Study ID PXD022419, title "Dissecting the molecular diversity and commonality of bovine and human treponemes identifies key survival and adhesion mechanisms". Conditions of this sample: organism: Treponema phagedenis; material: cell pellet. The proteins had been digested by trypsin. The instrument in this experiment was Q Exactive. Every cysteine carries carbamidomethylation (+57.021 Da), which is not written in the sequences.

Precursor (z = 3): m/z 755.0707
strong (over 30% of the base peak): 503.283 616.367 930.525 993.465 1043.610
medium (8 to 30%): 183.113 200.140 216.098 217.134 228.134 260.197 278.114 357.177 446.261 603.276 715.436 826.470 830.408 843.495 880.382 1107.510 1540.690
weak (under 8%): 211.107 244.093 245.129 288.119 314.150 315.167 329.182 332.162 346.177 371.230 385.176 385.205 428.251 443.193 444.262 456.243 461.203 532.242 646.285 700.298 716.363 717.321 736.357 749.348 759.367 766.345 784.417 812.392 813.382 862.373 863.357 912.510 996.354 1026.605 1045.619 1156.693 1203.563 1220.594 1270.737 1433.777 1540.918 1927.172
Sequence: INPFSEAAYNILSQVLGGEIK [very strong, 99%]
PTMs: none
Molecular formula: C103H163N25O32
Calculated mass: 2262.1896 Da
Matched intensity: 83%
Backbone bonds with an ion: 13 of 20
Protein: Chemotaxis protein CheX (cheX, A0A0B7GUY3)
Observed mass: 2262.190 Da
Peptide ends: one end was not made by the enzyme
Assignments:
m/z 200.140: a2+
m/z 211.107: b2-NH3+
m/z 216.098: internal SQ
m/z 217.134: internal PF-CO
m/z 228.134: b2+
m/z 244.093: internal GGE
m/z 245.129: internal PF
m/z 260.197: y2+
m/z 278.114: internal YN
m/z 288.119: internal SEA
m/z 314.150: internal PFS-H2O
m/z 315.167: internal SQV
m/z 329.182: internal LSQ
m/z 332.162: internal PFS
m/z 357.177: internal LGGE
m/z 371.230: y3-H2O+
m/z 428.251: y4-H2O+
m/z 446.261: y4+
m/z 461.203: internal PFSE
m/z 503.283: y5+
m/z 532.242: internal PFSEA
m/z 603.276: internal PFSEAA
m/z 616.367: y6+
m/z 715.436: y7+
m/z 759.367: b7+
m/z 812.392: b8-H2O+
m/z 813.382: b8-NH3+
m/z 826.470: y8-NH3+
m/z 830.408: b8+
m/z 843.495: y8+
m/z 912.510: y9-H2O+
m/z 930.525: y9+
m/z 993.465: b9+
m/z 1043.610: y10+
m/z 1107.510: b10+
m/z 1156.693: y11+
m/z 1203.563: b11-NH3+
m/z 1220.594: b11+
m/z 1270.737: y12+